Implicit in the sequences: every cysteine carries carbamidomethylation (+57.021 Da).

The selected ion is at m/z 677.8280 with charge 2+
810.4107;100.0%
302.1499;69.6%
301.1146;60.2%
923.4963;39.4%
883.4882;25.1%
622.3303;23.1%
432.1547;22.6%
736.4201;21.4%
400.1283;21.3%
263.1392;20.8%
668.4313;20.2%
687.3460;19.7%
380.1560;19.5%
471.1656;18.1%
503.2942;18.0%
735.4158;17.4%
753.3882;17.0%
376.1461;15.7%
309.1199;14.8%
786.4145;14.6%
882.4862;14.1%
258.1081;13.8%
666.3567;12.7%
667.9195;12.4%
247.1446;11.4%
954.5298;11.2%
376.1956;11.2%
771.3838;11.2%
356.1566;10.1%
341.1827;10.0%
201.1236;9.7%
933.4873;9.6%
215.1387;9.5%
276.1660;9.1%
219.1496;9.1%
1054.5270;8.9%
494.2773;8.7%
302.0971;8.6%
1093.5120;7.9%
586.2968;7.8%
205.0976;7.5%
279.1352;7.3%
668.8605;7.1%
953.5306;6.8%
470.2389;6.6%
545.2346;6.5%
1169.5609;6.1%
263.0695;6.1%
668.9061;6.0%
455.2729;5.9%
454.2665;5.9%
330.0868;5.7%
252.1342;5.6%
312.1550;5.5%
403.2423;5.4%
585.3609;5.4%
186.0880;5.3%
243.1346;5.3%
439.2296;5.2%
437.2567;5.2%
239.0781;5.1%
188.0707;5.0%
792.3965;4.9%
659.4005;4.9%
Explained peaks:
810.4107	y8
301.1146	b3
923.4963	y9
432.1547	b4
503.2942	y5
753.3882	y7
666.3567	y6
1054.5270	y10
545.2346	b5
1169.5609	y11
186.0880	b2
792.3965	y8-18
Suggested sequence: (carb)-AADMLGSYGSLAR
ID confidence: confident
Formula: C56H91N17O20S; Calculated mass: 1353.6347 Da; Intensity explained: 33%; Bond coverage: 7 of 12; Protein: Proteasome subunit beta type-4 (PSMB4, P28070); Protein positions: 68-80; Protein's organism: Homo sapiens; Measured neutral mass: 1353.641 Da; Stretches of unproven order: A1-A2, G9-R13

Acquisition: The sample originates from Homo sapiens. Experimental condition: run type: fraction series; material: cell lysate tryptic digest; method: 2D SCX-RP UHPLC-MS/MS, long gradients; fraction: SCX flow-through. The method of fragmentation was HCD.